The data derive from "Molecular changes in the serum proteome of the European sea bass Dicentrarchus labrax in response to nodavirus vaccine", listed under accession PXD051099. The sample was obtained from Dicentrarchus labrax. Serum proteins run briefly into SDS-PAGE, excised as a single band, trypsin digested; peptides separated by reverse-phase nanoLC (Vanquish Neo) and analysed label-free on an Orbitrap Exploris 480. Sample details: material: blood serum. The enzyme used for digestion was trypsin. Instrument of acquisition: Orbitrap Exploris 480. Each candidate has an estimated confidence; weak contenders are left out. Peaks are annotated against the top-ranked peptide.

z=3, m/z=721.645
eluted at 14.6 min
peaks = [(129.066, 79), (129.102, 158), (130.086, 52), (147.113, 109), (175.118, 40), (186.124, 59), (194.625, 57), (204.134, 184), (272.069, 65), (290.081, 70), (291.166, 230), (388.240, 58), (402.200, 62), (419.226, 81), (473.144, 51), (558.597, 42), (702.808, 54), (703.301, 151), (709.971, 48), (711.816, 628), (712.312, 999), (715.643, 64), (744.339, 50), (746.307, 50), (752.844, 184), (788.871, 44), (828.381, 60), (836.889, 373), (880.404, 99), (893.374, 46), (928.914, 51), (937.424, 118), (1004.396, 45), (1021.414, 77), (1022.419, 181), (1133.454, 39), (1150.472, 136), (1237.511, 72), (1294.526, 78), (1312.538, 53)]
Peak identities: {"175.118": "y1", "388.240": "y3", "194.625": "y3^2", "752.844": "y14^2", "836.889": "y16^2", "880.404": "y17^2", "937.424": "y18^2", "290.081": "b2", "744.339": "y14-NH3^2", "828.381": "y16-NH3^2", "928.914": "y18-NH3^2", "272.069": "b2-H2O", "473.144": "b4-H2O", "715.643": "precursor-H2O^3"}
Proposed sequence: EC(+57.02)NSPAPNHGGQPC(+57.02)PGDGRR
P(correct): 90%
Also possible: none
Mods: carbamidomethylation on C2 and carbamidomethylation on C14 | Formula: C84H131N33O31S2 | Monoisotopic mass: 2161.9130 Da | Bond coverage: 6 of 19 | Measured neutral mass: 2161.913 Da